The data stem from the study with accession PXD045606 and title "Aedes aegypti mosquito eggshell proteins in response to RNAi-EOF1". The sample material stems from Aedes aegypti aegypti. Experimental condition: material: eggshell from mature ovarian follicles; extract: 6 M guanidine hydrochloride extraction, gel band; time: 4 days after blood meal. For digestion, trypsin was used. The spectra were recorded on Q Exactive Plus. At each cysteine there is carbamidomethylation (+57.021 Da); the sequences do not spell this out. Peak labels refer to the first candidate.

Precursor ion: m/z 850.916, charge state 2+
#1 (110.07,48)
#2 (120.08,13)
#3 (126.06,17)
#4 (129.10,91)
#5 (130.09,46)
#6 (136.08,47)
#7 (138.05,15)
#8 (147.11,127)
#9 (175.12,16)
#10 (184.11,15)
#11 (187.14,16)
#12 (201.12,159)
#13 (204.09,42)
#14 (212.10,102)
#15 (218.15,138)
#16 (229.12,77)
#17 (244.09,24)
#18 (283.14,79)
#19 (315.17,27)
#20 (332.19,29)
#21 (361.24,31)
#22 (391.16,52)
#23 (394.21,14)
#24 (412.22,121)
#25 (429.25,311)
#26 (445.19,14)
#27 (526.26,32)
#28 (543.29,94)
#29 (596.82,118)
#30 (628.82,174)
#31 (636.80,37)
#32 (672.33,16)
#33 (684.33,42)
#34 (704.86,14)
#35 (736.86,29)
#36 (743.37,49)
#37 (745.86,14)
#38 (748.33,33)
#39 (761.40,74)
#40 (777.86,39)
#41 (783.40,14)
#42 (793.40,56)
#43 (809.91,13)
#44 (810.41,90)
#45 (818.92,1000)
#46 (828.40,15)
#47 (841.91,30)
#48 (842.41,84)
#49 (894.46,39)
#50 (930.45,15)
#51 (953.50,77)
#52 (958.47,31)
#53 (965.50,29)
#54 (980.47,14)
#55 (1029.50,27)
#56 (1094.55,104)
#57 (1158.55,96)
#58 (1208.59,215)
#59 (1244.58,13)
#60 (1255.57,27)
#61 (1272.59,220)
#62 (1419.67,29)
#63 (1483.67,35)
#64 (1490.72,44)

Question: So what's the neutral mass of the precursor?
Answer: 1699.817 Da; that is (m/z − 1.00728) times 2.

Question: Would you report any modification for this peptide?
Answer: Yes, it carries oxidation on M5.

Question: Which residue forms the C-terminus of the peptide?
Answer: Lysine (K)

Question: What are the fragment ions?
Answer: 147.11: y1 +K, 218.15: y2 +A, 332.19: y3 +N, 429.25: y4 +P, 543.29: y5 +N, 672.33: y6 +E, 743.37: y7 +A, 953.50: y9 +PI, 628.82: y11(2+) +M(ox)R, 736.86: y13(2+) +TD, 793.40: y14(2+) +I, 229.12: b2 +DI, 445.19: b4 +TD, 748.33: b6 +M(ox)R, 958.47: b8 +PI, 1029.50: b9 +A, 1158.55: b10 +E, 1272.59: b11 +N, 636.80: b11(2+), 1483.67: b13 +PN, 777.86: b14(2+) +A, 129.10: y1-18, 130.09: y1-17, 315.17: y3-17, 412.22: y4-17, 526.26: y5-17, 596.82: y11-64(2+), 704.86: y13-64(2+), 761.40: y14-64(2+), 684.33: b6-64, 894.46: b8-64, 965.50: b9-64, 1094.55: b10-64, 1208.59: b11-64, 1255.57: b11-17, 1490.72: b14-64, 201.12: a2, 818.92: precursor-64(2+), 841.91: precursor-18(2+), 842.41: precursor-17(2+), 184.11: internal NP-28, 212.10: internal NP, 244.09: internal EN, 283.14: internal PNA

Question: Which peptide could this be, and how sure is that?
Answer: DITDM(ox)RPIAENPNAK
Assignment confidence: secure

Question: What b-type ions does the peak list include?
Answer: b2, b4, b6, b8, b9, b10, b11, b13 and b14.

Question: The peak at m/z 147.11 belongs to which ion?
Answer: For m/z 147.11, the assignment is y1: the last residue (K), charge 1+.